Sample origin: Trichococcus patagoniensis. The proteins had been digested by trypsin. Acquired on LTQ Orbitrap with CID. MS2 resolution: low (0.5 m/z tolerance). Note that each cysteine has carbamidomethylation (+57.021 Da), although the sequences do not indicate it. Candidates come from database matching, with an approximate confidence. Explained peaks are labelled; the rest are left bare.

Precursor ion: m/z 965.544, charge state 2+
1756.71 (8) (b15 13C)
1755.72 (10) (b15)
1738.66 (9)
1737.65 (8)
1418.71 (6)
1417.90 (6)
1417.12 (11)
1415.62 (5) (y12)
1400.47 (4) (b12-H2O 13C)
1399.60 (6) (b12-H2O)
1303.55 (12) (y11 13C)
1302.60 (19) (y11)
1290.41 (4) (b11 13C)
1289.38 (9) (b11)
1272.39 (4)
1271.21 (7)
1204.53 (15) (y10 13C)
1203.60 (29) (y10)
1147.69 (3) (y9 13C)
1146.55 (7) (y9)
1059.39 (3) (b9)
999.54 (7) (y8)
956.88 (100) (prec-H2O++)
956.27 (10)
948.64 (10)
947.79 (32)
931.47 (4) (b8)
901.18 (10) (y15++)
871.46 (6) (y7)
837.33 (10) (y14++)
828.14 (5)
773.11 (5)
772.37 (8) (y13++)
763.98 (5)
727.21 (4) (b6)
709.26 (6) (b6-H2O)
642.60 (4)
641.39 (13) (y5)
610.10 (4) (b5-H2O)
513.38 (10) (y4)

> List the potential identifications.
EKEQIVGFQTEKPLKR
Assignment confidence: 0.99

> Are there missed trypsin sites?
Missed after K2 and K15; count 2.

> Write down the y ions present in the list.
y4, y5, y7, y8, y9, y10, y11, y12, y13, y14 and y15.

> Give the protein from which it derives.
Formate acetyltransferase (C8U37_10827, A0A2T5IKY9), residues 85 to 100.